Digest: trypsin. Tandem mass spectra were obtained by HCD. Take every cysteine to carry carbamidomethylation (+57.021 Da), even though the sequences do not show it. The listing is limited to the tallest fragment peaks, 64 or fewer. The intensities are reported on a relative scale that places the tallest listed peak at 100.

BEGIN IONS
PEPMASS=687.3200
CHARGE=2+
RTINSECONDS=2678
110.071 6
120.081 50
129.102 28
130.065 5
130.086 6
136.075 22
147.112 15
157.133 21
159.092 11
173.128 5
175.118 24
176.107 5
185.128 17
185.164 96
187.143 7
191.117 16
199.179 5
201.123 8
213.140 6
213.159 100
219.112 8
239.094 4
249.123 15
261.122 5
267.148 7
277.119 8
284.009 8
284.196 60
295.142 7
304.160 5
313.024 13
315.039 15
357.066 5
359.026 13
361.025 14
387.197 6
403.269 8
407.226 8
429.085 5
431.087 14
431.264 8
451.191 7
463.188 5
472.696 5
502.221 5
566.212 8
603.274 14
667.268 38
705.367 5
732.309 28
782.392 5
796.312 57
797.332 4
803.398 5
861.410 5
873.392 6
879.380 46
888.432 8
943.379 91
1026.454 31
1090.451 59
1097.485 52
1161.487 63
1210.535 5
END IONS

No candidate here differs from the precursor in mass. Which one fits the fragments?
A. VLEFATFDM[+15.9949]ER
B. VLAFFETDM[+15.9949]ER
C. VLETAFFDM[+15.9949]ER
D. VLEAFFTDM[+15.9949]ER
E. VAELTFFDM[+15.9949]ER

Best fit: B
b and y ion matches: 5 for A, 11 for B, 5 for C, 6 for D and 3 for E.

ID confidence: almost certain, 99%
Peak annotations: y1 = 175.118, y2 = 304.160, y3 = 451.191, y5 = 667.268, y6 = 796.312, y7 = 943.379, y8 = 1090.451, y9 = 1161.487, b2 = 213.159, b3 = 284.196, b4 = 431.264, y3-CH4SO = 387.197, y4-CH4SO = 502.221, y5-CH4SO = 603.274, y6-CH4SO = 732.309, y7-CH4SO = 879.380, y7-H2O^2+ = 463.188, y8-CH4SO = 1026.454, y9-CH4SO = 1097.485, a2 = 185.164, a4 = 403.269, LA-CO internal = 157.133, LA internal = 185.128, AF-CO internal = 191.117, AF internal = 219.112, FE-CO internal = 249.123, FF-CO internal = 267.148, FE internal = 277.119, FF internal = 295.142, immonium F = 120.081